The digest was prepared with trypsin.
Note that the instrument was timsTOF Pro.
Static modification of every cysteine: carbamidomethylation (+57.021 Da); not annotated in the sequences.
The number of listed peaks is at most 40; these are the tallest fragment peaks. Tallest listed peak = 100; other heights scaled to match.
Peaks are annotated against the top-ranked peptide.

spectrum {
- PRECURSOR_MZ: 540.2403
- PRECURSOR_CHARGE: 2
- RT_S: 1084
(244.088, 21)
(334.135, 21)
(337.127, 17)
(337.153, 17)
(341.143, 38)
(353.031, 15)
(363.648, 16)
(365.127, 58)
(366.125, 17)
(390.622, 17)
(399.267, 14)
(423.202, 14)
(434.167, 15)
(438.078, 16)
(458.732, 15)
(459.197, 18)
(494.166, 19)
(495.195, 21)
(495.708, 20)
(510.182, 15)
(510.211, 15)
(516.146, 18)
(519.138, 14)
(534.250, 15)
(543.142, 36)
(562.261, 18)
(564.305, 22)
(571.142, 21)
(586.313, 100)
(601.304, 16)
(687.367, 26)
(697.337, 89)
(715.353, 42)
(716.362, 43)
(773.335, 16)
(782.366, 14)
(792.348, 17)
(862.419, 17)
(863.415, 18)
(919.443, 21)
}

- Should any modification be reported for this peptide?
  No, nothing to report.

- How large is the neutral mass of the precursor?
  Evaluating 2 × (m/z − 1.00728) gives 1078.466 Da.

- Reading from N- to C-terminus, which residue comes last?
  K, that is, lysine.

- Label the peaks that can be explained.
  586.313 is y5, 697.337 is y6-H2O, 365.127 is b3, 715.353 is y6, 341.143 is PDQ internal, 334.135 is GFE internal, 919.443 is y8, 494.166 is b4, 863.415 is y7 iso1, 337.127 is a3, 862.419 is y7, 423.202 is y7-NH3^2

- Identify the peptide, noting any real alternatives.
  1. CGFEPDQVK	99%